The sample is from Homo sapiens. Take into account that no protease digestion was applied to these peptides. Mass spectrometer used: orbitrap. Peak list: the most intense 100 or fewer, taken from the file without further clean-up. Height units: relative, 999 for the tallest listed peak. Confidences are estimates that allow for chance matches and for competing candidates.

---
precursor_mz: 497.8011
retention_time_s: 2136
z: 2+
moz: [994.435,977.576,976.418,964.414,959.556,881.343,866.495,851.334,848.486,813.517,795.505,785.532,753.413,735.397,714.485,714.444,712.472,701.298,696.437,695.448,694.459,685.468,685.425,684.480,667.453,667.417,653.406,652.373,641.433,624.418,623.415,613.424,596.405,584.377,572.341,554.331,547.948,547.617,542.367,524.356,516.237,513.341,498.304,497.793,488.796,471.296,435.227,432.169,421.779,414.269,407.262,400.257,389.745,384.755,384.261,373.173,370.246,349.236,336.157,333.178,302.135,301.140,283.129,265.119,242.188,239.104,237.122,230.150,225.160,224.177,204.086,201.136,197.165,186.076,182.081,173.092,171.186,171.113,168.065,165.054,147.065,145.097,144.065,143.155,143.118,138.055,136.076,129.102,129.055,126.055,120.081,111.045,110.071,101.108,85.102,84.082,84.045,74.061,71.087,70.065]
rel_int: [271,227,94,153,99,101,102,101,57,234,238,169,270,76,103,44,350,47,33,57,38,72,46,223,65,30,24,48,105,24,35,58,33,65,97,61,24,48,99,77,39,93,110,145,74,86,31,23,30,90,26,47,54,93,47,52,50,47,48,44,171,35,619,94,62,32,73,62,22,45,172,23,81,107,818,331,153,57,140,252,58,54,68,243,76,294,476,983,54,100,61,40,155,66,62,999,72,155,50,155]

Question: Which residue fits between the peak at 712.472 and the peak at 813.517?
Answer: The two peaks differ by 101.045; this matches threonine (T), residue mass 101.048.

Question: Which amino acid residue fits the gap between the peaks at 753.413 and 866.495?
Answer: Gap 113.082: leucine or isoleucine (L/I), residue mass 113.084.

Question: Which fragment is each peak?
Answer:
  74.06 T immonium
  84.08 K-NH3 immonium
  101.11 a1
  136.08 Y immonium
  182.08 y1
  224.18 b2-H2O
  225.16 b2-NH3
  242.19 b2
  265.12 y2-H2O
  283.13 y2
  336.16 y3-H2O
  370.25 int. KAVA
  400.26 int. TKAV
  407.26 b8++
  414.27 int. LTKA
  435.23 y4-H2O
  488.80 prec-H2O++
  524.36 b5-H2O
  542.37 b5
  623.42 b6-H2O
  624.42 b6-H2O 13C
  641.43 b6
  652.37 y6
  684.48 a7
  694.46 b7-H2O
  695.45 b7-NH3
  712.47 b7
  735.40 y7-H2O
  753.41 y7
  795.51 b8-H2O
  813.52 b8
  848.49 y8-H2O
  866.50 y8

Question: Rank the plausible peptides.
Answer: KLTKAVATY
Certainty: 0.99
Runners-up: none close

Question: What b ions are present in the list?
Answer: b2, b5, b6, b7 and b8.

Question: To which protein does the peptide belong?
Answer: SWI/SNF-related matrix-associated actin-dependent regulator of chromatin subfamily A member 4 (SMARCA4, P51532), residues 499 to 507.

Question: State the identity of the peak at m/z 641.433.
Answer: You are looking at b6 at m/z 641.433, which corresponds to the first 6 residues (KLTKAV), charge 1+.